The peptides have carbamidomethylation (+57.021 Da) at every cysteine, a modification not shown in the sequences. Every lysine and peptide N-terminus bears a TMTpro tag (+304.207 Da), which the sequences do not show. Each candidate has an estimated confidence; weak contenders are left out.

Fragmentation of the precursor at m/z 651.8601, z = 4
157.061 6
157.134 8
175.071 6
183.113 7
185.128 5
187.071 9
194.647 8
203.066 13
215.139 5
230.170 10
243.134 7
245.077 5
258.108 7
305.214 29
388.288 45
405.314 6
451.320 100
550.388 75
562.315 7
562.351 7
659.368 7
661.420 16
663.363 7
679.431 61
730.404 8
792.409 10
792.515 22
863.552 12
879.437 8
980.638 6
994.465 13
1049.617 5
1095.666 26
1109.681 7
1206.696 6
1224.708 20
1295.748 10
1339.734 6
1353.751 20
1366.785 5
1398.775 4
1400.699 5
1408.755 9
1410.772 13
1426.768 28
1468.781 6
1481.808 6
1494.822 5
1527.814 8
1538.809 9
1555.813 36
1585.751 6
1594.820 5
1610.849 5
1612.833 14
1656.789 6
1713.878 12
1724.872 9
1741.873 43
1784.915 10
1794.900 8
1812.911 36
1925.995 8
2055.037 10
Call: SNPLYTDM[Oxidation]RLTELAEVK
Match probability: 0.60
Not ruled out: SNPLYTDM[Oxidation]RLTEALEVK 0.05; another sequence or form 0.35
The peaks leave doubt about the order of one residue pair.
Assignments (best match): intact tag 305.214; y1 451.320; y2 550.388; y3-H2O 661.420; y3 679.431; y5 863.552; b11-H2O 1594.820; b11 1612.833; a12 1713.878; b12 1741.873; b14 1925.995; b15 2055.037

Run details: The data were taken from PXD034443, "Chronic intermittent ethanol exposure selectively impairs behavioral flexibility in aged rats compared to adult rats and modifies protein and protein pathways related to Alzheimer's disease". Biological source: Rattus norvegicus. Experimental condition: material: hippocampus; time: young adult (8 weeks old at start); tmt mix: ethanol gavage and water gavage rats; fraction: 12. Digested with trypsin. Instrument of acquisition: Q Exactive HF.